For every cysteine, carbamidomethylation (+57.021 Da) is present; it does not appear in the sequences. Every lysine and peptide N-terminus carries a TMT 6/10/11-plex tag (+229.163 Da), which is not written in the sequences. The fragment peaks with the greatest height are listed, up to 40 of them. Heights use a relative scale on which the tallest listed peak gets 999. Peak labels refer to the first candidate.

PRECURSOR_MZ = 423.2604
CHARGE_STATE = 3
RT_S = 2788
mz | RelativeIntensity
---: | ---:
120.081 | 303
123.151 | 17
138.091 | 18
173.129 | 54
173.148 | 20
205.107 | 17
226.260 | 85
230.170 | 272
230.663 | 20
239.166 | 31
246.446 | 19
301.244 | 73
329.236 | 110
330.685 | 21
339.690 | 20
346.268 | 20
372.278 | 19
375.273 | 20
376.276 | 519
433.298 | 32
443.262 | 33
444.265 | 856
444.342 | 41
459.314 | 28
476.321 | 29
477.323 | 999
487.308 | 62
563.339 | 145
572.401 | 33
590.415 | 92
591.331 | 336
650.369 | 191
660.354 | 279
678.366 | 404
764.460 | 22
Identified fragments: 376.276 -> y1, 477.323 -> y2, 239.166 -> y2^2, 329.236 -> b1, 444.265 -> b2, 591.331 -> b3, 678.366 -> b4, 459.314 -> y2-H2O, 572.401 -> y3-H2O, 660.354 -> b4-H2O, 301.244 -> a1, 563.339 -> a3, 650.369 -> a4, 120.081 -> imm F, 230.170 -> cleaved tag
Interpretation: VDFSITK
Probability correct: 0.99
Calculated monoisotopic mass: 1266.7589 Da
Intensity explained: 87%
Backbone bonds with an ion: 6 of 6
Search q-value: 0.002
Source protein: Transformer-2 protein homolog beta (TRA2B, P62995)
Observed mass: 1266.759 Da

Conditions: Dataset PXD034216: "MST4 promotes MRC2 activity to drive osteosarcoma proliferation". The specimen is from Homo sapiens. Sample conditions: strain: SaOS-2; material: osteosarcoma cells; tmt mix: MST4 overexpression and empty vector control, three replicates each. The proteins were cleaved with trypsin. Peptides were fragmented with HCD and the spectra were recorded on Orbitrap Fusion.